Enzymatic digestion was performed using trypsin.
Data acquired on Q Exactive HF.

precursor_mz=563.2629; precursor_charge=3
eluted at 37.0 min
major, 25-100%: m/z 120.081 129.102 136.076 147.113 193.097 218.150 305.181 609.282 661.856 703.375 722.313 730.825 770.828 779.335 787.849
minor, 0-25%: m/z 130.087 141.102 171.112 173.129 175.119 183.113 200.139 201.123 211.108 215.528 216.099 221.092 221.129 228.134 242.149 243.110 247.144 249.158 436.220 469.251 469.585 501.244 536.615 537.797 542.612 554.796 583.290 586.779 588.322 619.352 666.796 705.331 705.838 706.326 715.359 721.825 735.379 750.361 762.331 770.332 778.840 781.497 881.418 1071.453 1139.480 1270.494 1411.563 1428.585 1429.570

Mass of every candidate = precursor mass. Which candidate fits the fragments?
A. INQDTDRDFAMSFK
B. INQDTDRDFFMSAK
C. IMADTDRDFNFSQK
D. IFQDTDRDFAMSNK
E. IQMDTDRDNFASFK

Pick B, INQDTDRDFFMSAK.

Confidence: almost certain
Annotation: y13^2 at 787.85, y1-H2O at 129.10, imm F at 120.08, y1 at 147.11, y12^2 at 730.83, y13-NH3^2 at 779.34, y10^2 at 609.28, y3 at 305.18, y12-NH3^2 at 722.31, y2 at 218.15, y11^2 at 666.80, y1-NH3 at 130.09, b2 at 228.13, y4 at 436.22, a2 at 200.14, b2-NH3 at 211.11, y12-H2O^2 at 721.83, y2-NH3 at 201.12, y5 at 583.29, y13-H2O^2 at 778.84, internal-NQ at 243.11, y8^2 at 501.24, b13-H2O^2 at 762.33